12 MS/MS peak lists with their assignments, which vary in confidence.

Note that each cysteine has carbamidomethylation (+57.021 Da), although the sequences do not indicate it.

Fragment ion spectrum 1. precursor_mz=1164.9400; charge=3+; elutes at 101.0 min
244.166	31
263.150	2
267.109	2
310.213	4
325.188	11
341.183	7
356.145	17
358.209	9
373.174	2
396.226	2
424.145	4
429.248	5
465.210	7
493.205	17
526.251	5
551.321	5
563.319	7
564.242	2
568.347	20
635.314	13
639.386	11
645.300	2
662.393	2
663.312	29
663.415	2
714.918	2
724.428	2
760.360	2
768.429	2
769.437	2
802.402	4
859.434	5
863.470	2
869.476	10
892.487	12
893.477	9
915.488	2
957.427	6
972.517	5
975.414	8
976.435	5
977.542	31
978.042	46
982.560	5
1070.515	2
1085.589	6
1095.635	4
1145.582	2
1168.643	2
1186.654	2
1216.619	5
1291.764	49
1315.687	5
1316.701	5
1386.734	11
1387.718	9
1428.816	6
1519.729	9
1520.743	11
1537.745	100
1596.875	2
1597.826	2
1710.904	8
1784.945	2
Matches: {"(+42.01)-IWHHTFYNELRVAPEEHPVLLTEAPLNPK": 0.90}
Theoretical neutral mass: 3491.7990 Da
Share of listed intensity explained: 49%
Annotated peaks:
y2 244.166
y3 358.209
y5 568.347
y6 639.386
y7 768.429
y8 869.476
y9 982.560
y10 1095.635
y12 1291.764
y13 1428.816
y13^2 714.918
y16^2 892.487
y18^2 977.542
y3-NH3 341.183
y5-NH3 551.321
int(PVL) 310.213
int(PLN) 325.188
int(PEE) 356.145
int(APLN) 396.226
int(PEEH) 493.205
y18^2 M+1 978.042

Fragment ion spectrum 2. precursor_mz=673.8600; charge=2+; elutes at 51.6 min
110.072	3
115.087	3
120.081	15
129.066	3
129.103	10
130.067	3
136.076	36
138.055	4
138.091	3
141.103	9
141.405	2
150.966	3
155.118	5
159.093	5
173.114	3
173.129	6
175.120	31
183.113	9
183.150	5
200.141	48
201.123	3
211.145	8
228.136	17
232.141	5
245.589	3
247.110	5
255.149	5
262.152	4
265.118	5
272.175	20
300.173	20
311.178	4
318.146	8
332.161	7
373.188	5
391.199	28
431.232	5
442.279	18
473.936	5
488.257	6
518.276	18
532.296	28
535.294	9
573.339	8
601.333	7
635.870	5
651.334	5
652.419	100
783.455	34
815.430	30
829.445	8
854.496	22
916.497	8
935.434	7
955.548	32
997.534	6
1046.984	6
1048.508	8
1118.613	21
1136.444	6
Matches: {"NLYTAMPLPIGR isolated at M+1": 0.90}
Theoretical neutral mass: 1344.7224 Da
Share of listed intensity explained: 56%
From protein: Protein argonaute-2 (AGO2, Q9UKV8)
Taxon: Homo sapiens
Annotated peaks:
y1 175.120
y2 232.141
y4 442.279
y6 652.419
y7 783.455
y8 854.496
y9 955.548
y10 1118.613
b2 228.136
b3 391.199
b3-H2O 373.188
a2 200.141
int(PL-CO) 183.150
int(PL) 211.145
int(YT-H2O) 247.110
int(YT) 265.118
immonium Y 136.076

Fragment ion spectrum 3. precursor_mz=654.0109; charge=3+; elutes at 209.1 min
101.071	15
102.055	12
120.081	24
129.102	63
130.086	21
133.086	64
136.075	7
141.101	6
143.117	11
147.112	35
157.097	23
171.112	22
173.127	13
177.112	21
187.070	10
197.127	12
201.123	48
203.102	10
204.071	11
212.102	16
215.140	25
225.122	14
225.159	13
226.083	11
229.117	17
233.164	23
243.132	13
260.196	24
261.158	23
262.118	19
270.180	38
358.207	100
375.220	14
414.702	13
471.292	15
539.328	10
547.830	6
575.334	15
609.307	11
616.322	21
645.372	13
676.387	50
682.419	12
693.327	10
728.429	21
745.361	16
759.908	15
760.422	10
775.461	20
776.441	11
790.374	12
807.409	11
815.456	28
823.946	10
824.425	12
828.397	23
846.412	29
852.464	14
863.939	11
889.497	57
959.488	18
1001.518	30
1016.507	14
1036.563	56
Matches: {"MRSIQETLGESGSLLPNK": 0.99}
Theoretical neutral mass: 1959.0095 Da
Share of listed intensity explained: 36%
From protein: Small ribosomal subunit protein mS37 (CHCHD1, Q96BP2)
Taxon: Homo sapiens
Annotated peaks:
y1 147.112
y2 261.158
y3 358.207
y4 471.292
y7 728.429
y8 815.456
y10 1001.518
b5 616.322
b6 745.361
b7 846.412
b8 959.488
b9 1016.507
y1-H2O 129.102
y1-NH3 130.086
b7-H2O 828.397
b7-H2O^2 414.702
immonium Q 101.071
immonium E 102.055

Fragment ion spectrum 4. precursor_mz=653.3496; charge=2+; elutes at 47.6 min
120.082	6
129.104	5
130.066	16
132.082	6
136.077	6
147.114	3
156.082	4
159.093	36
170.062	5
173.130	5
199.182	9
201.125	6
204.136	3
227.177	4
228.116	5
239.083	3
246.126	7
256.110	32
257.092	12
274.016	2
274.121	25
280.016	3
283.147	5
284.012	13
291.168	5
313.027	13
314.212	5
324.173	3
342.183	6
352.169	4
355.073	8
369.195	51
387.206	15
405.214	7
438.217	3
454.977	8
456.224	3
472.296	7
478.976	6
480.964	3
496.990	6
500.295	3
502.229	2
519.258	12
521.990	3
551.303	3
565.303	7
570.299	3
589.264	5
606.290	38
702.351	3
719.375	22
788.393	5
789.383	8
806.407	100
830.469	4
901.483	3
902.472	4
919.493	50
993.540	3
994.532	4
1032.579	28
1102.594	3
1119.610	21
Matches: {"WSLISLSNNSGK": 0.99}
Theoretical neutral mass: 1304.6725 Da
Share of listed intensity explained: 75%
From protein: Terminal nucleotidyltransferase 5A (TENT5A, Q96IP4)
Taxon: Homo sapiens
Annotated peaks:
y1 147.114
y2 204.136
y3 291.168
y4 405.214
y5 519.258
y6 606.290
y7 719.375
y8 806.407
y9 919.493
y10 1032.579
y11 1119.610
b2 274.121
b3 387.206
b4 500.295
b8 901.483
y1-H2O 129.104
y5-NH3 502.229
y6-NH3 589.264
y7-NH3 702.351
y8-H2O 788.393
y8-NH3 789.383
y9-NH3 902.472
y11-NH3 1102.594
y11-H2O^2 551.303
b2-H2O 256.110
b3-H2O 369.195
a2 246.126
a4 472.296
int(SL-CO) 173.130
int(LI-CO) 199.182
int(SL) 201.125
int(LI) 227.177
int(SLI) 314.212
immonium W 159.093

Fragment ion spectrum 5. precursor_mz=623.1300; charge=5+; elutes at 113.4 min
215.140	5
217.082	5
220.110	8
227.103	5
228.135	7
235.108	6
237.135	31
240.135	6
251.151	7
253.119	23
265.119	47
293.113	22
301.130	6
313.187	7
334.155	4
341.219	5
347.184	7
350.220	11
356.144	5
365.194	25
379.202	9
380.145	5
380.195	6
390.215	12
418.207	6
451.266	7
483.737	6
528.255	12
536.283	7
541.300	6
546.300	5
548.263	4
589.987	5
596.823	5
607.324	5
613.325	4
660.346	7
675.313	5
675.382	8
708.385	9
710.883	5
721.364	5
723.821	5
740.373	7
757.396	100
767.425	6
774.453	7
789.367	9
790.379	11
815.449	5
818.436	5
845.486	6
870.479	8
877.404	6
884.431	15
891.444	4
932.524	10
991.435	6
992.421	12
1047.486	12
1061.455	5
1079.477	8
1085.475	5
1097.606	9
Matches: {"YESLTDPSKLDSGKELHINLIPNKQDR isolated at M+1": 0.90}
Theoretical neutral mass: 3109.6044 Da
Share of listed intensity explained: 42%
From protein: Heat shock protein HSP 90-alpha (HSP90AA1, P07900)
Taxon: Homo sapiens
Annotated peaks:
y3 418.207
y4 546.300
y5 660.346
y6 757.396
y6^2 379.202
y7 870.479
y9 1097.606
b2 293.113
b3 380.145
y6-NH3 740.373
a2 265.119
int(PSK) 313.187
int(INL) 341.219
int(HIN) 365.194
int(ELH) 380.195
int(PSKLD) 541.300

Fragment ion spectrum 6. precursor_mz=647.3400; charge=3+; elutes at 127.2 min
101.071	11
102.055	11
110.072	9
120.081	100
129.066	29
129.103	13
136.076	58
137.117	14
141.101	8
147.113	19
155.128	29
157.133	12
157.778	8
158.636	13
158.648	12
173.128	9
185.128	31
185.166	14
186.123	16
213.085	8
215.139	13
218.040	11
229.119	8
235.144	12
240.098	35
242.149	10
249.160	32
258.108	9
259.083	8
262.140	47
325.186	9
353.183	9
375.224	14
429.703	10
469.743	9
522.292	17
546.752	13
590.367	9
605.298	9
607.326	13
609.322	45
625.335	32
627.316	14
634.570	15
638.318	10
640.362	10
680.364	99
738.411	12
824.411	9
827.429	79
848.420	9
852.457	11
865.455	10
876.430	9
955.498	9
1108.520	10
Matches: {"EQIMVLNNK(+43.01)FASFIDK": 0.95}
Theoretical neutral mass: 1938.9873 Da
Share of listed intensity explained: 48%
From protein: Keratin, type II cytoskeletal 1b (KRT77, Q7Z794)
Taxon: Homo sapiens
Annotated peaks:
y1 147.113
y2 262.140
y3 375.224
y4 522.292
y5 609.322
y6 680.364
y7 827.429
b2 258.108
y1-H2O 129.103
y10-NH3^2 605.298
b2-H2O 240.098
b3-H2O 353.183
a1 102.055
int(ID) 229.119
int(QI) 242.149
immonium Q 101.071
immonium F 120.081

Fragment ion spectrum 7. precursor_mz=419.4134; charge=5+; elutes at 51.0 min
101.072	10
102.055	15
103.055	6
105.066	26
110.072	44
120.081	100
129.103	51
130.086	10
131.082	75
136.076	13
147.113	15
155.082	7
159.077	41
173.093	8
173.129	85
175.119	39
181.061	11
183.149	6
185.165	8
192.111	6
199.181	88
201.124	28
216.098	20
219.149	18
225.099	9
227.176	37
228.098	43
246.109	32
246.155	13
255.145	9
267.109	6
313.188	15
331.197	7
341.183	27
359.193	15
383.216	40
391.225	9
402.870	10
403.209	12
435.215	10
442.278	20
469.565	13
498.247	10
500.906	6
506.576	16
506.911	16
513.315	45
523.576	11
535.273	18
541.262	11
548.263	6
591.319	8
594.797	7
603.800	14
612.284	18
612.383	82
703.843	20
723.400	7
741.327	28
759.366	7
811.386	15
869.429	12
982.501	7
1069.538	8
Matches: {"SASLISQAEHSLKENDHAR": 0.99}
Theoretical neutral mass: 2092.0297 Da
Share of listed intensity explained: 62%
From protein: E3 ubiquitin-protein ligase Midline-1 (MID1, O15344)
Taxon: Homo sapiens
Annotated peaks:
y1 175.119
y2 246.155
y3 383.216
y3^2 192.111
y4 498.247
y5 612.284
y6 741.327
y7 869.429
y7^2 435.215
y8 982.501
y9 1069.538
y9^2 535.273
y10^2 603.800
y10^3 402.870
y12^2 703.843
y12^3 469.565
y14^2 811.386
y14^3 541.262
b2 159.077
b3 246.109
b4 359.193
y10-H2O^2 594.797
y13-NH3^2 759.366
b3-H2O 228.098
b4-H2O 341.183
a2 131.082
a4 331.197
int(SL-CO) 173.129
int(LI-CO) 199.181
int(SL) 201.124
int(SQ) 216.098
int(HS) 225.099
int(LI) 227.176
int(EH) 267.109
immonium Q 101.072
immonium E 102.055
immonium H 110.072

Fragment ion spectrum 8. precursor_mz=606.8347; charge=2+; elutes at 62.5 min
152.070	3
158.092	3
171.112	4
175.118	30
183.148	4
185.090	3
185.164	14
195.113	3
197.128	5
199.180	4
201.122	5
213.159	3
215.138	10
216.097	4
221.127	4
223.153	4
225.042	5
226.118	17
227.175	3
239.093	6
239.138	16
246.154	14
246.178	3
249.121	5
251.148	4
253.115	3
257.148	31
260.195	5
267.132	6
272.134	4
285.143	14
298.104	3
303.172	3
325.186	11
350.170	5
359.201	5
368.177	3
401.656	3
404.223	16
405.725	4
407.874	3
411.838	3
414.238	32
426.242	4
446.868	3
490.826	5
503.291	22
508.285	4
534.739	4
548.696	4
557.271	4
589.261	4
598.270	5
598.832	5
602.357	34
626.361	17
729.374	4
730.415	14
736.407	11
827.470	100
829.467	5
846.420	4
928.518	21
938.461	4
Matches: {"(+42.01)-ELTPQVVSAAR": 0.99}
Theoretical neutral mass: 1211.6510 Da
Share of listed intensity explained: 64%
From protein: Vinculin (VCL, P18206)
Taxon: Homo sapiens
Annotated peaks:
y1 175.118
y2 246.154
y4 404.223
y5 503.291
y6 602.357
y7 730.415
y8 827.470
y8^2 414.238
y9 928.518
b2 285.143
y1-NH3 158.092
y8-NH3^2 405.725
b2-H2O 267.132
b3-H2O 368.177
a2 257.148
int(LT-H2O) 197.128
int(LT) 215.138
int(PQ) 226.118
int(PQV) 325.186

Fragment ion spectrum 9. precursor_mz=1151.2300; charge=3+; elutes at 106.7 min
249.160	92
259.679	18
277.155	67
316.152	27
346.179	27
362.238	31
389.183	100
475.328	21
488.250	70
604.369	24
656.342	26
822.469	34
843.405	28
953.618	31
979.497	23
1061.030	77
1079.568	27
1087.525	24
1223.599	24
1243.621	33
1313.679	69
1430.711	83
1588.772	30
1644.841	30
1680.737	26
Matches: {"YLSEVASGDNKQTTVSNSQQAYQEAFEISKK isolated at M+1": 0.25, "YLSEVASGDNKQTTVSN(+0.98)SQQAYQEAFEISKK": 0.10, "YLSEVASGDN(+0.98)KQTTVSNSQQAYQEAFEISKK": 0.05, "YLSEVASGDNKQTTVSNSQQ(+0.98)AYQEAFEISKK": 0.05}
Annotated peaks (first sequence):
y3 362.238
y4 475.328
y5 604.369
y7 822.469
y9 1079.568
y11 1313.679
b2 277.155
b3-H2O 346.179
a2 249.160
int(SEV) 316.152

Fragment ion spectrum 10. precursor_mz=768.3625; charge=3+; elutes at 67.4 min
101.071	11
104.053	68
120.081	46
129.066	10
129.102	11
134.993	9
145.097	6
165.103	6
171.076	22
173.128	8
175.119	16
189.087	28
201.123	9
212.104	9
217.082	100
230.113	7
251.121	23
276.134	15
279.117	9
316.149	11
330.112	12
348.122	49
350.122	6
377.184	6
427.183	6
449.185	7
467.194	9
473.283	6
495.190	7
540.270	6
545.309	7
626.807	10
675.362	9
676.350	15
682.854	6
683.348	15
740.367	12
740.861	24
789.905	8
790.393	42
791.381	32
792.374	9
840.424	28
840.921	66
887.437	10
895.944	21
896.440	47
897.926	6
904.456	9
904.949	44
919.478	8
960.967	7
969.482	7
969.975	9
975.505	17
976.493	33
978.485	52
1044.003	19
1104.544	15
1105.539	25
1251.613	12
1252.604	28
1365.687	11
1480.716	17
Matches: {"TDMFQTVDLFEGKDMAAVQ(+0.98)R": 0.99}
Theoretical neutral mass: 2302.0610 Da
Share of listed intensity explained: 79%
From protein: Transgelin (TAGLN, Q01995)
Taxon: Homo sapiens
Annotated peaks:
y1 175.119
y5 545.309
y6 676.350
y7 791.381
y8 919.478
y9 976.493
y10 1105.539
y11 1252.604
y11^2 626.807
y12 1365.687
y12^2 683.348
y13 1480.716
y13^2 740.861
y14^2 790.393
y15^2 840.921
y16^2 904.949
y17^2 978.485
y18^2 1044.003
b2 217.082
b3 348.122
b4 495.190
y16-H2O^2 895.944
y16-NH3^2 896.440
y17-H2O^2 969.482
y17-NH3^2 969.975
b3-H2O 330.112
a2 189.087
int(TV-CO) 173.128
int(TV) 201.123
int(QT-H2O) 212.104
int(QT) 230.113
int(MF-CO) 251.121
int(FQ) 276.134
int(MF) 279.117
int(TVD) 316.149
int(FQT) 377.184
immonium Q 101.071
immonium M 104.053
immonium F 120.081

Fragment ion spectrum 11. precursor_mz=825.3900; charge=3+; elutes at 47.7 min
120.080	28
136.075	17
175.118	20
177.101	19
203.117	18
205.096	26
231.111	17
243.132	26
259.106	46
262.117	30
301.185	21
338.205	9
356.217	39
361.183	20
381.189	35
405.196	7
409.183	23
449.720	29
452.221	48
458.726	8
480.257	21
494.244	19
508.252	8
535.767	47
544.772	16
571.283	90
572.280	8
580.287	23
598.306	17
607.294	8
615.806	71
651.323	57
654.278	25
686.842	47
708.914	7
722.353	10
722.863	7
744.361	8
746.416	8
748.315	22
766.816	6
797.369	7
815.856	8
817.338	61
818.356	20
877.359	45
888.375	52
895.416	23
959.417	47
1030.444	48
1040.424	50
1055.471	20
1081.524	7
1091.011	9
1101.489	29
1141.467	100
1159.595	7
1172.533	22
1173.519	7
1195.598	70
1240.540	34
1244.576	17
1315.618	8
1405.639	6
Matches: {"(+42.01)-YAQPATATAATAAAAAAAAYSDGYGR": 0.90}
Theoretical neutral mass: 2473.1510 Da
Share of listed intensity explained: 26%
From protein: RNA binding protein fox-1 homolog 2 (RBFOX2, O43251)
Taxon: Homo sapiens
Annotated peaks:
y1 175.118
y4 452.221
y6 654.278
y7 817.338
y7^2 409.183
y8 888.375
y9 959.417
y10 1030.444
y11 1101.489
y12 1172.533
y24-NH3^2 1091.011
b2-H2O 259.106
immonium Y 136.075

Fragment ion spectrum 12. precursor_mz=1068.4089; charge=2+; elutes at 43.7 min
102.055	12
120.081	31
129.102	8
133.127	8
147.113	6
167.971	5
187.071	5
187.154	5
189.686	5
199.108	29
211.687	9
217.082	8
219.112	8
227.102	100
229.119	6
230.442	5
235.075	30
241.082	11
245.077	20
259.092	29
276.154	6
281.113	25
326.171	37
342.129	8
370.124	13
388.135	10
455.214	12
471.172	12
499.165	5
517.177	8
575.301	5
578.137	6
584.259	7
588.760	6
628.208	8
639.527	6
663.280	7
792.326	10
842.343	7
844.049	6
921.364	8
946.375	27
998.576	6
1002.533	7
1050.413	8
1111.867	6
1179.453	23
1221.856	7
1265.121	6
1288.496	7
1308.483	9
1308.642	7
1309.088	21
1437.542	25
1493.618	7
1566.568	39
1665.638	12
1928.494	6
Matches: {"DEPEVEEEEEEEEEEEK": 0.99}
Theoretical neutral mass: 2134.8074 Da
Share of listed intensity explained: 43%
From protein: Kanadaptin (SLC4A1AP, Q9BWU0)
Taxon: Homo sapiens
Annotated peaks:
y1 147.113
y2 276.154
y5 663.280
y6 792.326
y7 921.364
y8 1050.413
y9 1179.453
y10 1308.483
y11 1437.542
y12 1566.568
y13 1665.638
y15^2 946.375
b2 245.077
b3 342.129
b4 471.172
y1-H2O 129.102
a2 217.082
int(PEV) 326.171
int(EEE-H2O) 370.124
int(EEE) 388.135
int(EPEV) 455.214
int(EEEE) 517.177
int(PEVEE) 584.259
immonium E 102.055

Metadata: The biological material was derived from Homo sapiens. Protease used: trypsin. The fragmentation method was HCD.